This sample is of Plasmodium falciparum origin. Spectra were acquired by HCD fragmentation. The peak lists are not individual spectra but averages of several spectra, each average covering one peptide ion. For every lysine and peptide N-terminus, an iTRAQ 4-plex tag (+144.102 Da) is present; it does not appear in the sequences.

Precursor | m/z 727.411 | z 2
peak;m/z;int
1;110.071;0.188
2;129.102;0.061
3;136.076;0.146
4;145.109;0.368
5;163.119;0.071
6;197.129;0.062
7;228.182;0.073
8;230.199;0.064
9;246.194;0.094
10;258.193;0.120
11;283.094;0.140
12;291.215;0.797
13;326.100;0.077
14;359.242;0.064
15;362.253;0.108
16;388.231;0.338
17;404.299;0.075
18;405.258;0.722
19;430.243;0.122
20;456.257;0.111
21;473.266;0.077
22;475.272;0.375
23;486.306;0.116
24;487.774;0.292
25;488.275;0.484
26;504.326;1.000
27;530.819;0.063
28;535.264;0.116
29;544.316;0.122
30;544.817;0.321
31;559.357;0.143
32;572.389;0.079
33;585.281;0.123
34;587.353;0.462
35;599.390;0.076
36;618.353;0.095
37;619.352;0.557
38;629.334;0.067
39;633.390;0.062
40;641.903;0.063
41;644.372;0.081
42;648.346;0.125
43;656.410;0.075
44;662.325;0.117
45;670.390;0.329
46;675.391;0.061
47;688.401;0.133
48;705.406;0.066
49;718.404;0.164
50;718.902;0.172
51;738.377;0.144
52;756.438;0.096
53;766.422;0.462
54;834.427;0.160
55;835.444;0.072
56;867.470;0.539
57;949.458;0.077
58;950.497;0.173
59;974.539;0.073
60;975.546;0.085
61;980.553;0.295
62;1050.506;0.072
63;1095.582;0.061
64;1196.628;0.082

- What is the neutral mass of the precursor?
  1452.807 Da, i.e. (m/z − 1.00728) × 2.

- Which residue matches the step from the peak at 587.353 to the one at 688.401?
  The observed gap, 101.048, agrees with the residue mass of threonine (T), 101.048.

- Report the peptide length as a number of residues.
  Number of residues: 10.

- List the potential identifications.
  1) ITDLTFDVNK (prob. 99%)

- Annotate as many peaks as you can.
  504.326 (y3), 291.215 (y1), 405.258 (y2), 619.352 (y4), 867.470 (y6), 766.422 (y5), 587.353 (b4), 145.109 (tag ion), 388.231 (y2-17), 670.390 (b5-18), 980.553 (y7), 950.497 (b7), 718.902 (prec-17(2+)), 718.404 (prec-18(2+)), 559.357 (a4), 688.401 (b5), 258.193 (b1), 456.257 (b3-18), 1196.628 (y9), 359.242 (b2), 230.199 (a1), 1095.582 (y8)

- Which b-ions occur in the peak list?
  b1, b2, b4, b5 and b7.

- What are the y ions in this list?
  y1, y2, y3, y4, y5, y6, y7, y8 and y9.